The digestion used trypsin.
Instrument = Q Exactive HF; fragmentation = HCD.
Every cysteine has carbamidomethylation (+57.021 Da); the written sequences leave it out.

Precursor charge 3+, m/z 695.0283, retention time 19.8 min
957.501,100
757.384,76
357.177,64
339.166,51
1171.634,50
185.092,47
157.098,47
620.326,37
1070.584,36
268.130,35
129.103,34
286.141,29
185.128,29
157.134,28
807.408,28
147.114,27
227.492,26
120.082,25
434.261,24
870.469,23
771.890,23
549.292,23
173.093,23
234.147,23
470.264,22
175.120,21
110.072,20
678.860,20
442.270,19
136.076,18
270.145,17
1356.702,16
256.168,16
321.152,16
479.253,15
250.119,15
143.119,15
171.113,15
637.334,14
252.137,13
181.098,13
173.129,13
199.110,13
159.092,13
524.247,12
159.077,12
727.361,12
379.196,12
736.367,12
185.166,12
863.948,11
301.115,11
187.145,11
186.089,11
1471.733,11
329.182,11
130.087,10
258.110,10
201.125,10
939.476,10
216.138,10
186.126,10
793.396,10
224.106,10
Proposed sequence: SPTAIAADGQTLSIHADLSSK (99%)
Formula: C88H147N25O33 | Share of listed intensity explained: 82% | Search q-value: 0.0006 | Observed mass: 2082.063 Da | Residues whose order the peaks leave open: S1-P2, G9-Q10, L18-S19
Labelled peaks:
110.072: Imm-H
129.103: y1-H2O
130.087: y1-NH3
147.114: y1
157.098: a2
157.134: internal AI-CO
171.113: internal PT-CO
173.093: internal TA
173.129: internal LS-CO
181.098: internal PT-H2O
185.092: b2
185.128: internal AI
186.089: internal GQ
199.110: internal PT
201.125: internal LS
216.138: y2-H2O
234.147: y2
252.137: internal PTA-H2O
258.110: internal AAD
268.130: b3-H2O
270.145: internal PTA
286.141: b3
301.115: internal DGQ
329.182: a4
339.166: b4-H2O
357.177: b4
379.196: y7^2
434.261: y4
442.270: a5
470.264: b5
479.253: y9^2
549.292: y5
620.326: y6
678.860: y13^2
727.361: b8
736.367: y14^2
757.384: y7
771.890: y15^2
807.408: y16^2
863.948: y17^2
870.469: y8
957.501: y9
1070.584: y10
1171.634: y11
1356.702: y13
1471.733: y14